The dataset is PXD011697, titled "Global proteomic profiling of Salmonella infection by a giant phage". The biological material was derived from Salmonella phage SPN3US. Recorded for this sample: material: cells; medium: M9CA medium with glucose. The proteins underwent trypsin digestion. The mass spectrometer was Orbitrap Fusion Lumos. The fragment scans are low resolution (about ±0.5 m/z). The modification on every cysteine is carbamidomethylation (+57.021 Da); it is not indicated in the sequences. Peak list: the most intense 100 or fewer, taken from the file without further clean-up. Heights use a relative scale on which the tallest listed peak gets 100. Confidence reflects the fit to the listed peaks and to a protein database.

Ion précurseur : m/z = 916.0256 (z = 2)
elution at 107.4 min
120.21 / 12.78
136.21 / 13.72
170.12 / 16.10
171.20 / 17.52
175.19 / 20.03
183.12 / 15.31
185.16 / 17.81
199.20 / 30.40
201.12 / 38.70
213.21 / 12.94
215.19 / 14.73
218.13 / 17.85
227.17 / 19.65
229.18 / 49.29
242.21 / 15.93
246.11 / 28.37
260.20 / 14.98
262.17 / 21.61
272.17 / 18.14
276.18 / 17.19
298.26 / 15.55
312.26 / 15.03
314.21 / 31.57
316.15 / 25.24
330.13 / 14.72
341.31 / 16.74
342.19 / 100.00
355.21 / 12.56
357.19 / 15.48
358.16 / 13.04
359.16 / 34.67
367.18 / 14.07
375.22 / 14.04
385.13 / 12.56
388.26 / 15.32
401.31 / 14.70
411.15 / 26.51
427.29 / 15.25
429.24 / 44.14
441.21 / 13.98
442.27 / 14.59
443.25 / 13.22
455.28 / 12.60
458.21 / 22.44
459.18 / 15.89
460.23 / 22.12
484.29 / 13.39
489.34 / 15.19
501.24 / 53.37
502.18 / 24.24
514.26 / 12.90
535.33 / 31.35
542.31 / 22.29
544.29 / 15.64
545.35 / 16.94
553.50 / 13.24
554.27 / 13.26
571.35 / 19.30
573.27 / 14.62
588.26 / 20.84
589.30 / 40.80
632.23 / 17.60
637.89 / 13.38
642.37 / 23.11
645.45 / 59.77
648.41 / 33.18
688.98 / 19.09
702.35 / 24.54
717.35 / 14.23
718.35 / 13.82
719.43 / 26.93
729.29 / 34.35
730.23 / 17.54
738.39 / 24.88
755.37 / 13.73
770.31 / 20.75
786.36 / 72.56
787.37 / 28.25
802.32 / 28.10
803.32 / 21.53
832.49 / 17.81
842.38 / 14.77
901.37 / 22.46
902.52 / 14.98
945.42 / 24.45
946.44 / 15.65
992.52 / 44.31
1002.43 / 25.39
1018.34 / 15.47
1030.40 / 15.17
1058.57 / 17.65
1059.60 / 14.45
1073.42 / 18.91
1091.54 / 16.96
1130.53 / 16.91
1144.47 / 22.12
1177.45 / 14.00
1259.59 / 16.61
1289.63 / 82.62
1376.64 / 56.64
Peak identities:
imm. F: 120.21
a(2): 201.12
b(2): 229.18
y(2)-H2O: 242.21
y(2): 260.20
a(3): 314.21
b(3): 342.19
y(3): 388.26
a(4): 427.29
b(4): 455.28
a(5): 514.26
y(4): 535.33
b(5): 542.31
y(11) 2+: 645.45
y(5): 648.41
y(12) 2+: 688.98
y(6)-NH3: 702.35
y(6): 719.43
y(7): 832.49
y(8): 992.52
y(9): 1091.54
y(11): 1289.63
y(12): 1376.64
Candidates:
1) LDIISPTVCLALFQLK (very high, 99%)
PTMs: only the fixed ones | Error: +2.3 ppm | Bond coverage: 12 of 15 | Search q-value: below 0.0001 | Protein: Putative DNA-directed RNA polymerase beta subunit 4 (SPN3US_0240, G5DEY3) | Order not fixed by the main ion series: L1-D2, P6-T7, L15-K16